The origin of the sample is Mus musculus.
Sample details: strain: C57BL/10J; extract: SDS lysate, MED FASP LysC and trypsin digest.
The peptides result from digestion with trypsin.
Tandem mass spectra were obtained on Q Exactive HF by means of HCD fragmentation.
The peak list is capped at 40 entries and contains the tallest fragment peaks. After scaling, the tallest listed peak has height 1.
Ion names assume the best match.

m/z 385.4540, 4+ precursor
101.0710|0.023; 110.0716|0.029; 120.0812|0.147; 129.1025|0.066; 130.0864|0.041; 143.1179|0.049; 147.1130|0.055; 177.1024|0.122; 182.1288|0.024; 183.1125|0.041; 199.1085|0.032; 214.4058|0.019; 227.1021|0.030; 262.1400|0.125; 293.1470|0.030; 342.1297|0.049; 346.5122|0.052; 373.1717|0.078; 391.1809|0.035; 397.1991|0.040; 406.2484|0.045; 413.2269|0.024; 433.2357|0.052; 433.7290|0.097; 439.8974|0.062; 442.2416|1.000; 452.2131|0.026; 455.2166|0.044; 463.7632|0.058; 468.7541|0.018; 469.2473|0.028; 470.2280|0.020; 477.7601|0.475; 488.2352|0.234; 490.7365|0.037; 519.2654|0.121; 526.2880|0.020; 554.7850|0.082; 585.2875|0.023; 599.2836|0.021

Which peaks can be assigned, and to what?
147.1130 (y(1)); 262.1400 (y(2)); 391.1809 (y(3)); 488.2352 (y(4)); 585.2875 (y(5)); 293.1470 (y(5)²⁺); 442.2416 (b(7)²⁺); 477.7601 (b(8)²⁺); 526.2880 (b(9)²⁺); 129.1025 (y(1)-H2O); 130.0864 (y(1)-NH3); 373.1717 (y(3)-H2O); 470.2280 (y(4)-H2O); 433.2357 (b(7)-H2O²⁺); 433.7290 (b(7)-NH3²⁺); 468.7541 (b(8)-H2O²⁺); 469.2473 (b(8)-NH3²⁺); 101.0710 (a(1)); 199.1085 (int. PE-CO); 227.1021 (int. PE); 342.1297 (int. PED)

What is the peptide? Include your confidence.
QRVVREDAPPEDK [firm, 99%]

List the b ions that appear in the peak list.
b7, b8 and b9.